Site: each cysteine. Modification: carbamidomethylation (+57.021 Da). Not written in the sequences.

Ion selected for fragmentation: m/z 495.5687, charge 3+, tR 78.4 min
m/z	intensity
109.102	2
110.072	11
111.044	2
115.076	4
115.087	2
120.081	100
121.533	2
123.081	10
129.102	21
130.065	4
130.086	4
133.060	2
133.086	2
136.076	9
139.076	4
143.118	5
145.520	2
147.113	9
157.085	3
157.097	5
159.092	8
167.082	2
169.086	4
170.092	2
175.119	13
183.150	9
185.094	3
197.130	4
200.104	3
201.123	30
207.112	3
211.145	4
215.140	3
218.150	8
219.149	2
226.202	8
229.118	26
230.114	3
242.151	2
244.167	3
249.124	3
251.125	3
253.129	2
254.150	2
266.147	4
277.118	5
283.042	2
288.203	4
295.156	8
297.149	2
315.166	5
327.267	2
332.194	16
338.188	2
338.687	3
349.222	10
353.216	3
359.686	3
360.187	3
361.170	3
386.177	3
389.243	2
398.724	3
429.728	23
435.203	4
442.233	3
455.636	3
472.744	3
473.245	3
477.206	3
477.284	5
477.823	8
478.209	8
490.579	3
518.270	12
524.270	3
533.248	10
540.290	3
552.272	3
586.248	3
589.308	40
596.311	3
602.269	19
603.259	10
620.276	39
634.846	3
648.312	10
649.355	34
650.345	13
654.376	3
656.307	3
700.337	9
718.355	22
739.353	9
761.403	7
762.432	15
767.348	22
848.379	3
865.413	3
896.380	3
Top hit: (carb)-GREFSFEAWNAK (prob. 99%)
PTMs: carbamylation on the N-terminus
Calculated monoisotopic mass: 1483.6844 Da
Explained intensity: 53%
Backbone bonds with an ion: 9 of 11
Neutral mass: 1483.684 Da
Order not shown by the fragments: G1-E3
Fragment matches: 120.08 imm. F; 589.31 y5; 620.28 b5; 201.12 y2-17; 767.35 b6; 718.36 y6; 129.10 y1-18; 602.27 b5-18; 332.19 y3; 518.27 y4; 533.25 b4; 603.26 b5-17; 147.11 y1; 700.34 y6-18; 739.35 a6; 295.16 y5^2; 218.15 y2; 159.09 imm. W; 315.17 y3-17; 277.12 int. EF; 130.09 y1-17; 865.41 y7; 249.12 int. EF-28; 251.13 y4-17^2; 896.38 b7; 848.38 y7-17; 386.18 b3; 359.69 y6^2

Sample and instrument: Sample: Homo sapiens. Sample conditions: strain: U2OS; treatment: untreated; time: 0 h; extract: His10-SUMO-2 conjugate purification (denaturing). Protein cleavage by trypsin. Note that fragmentation was by HCD.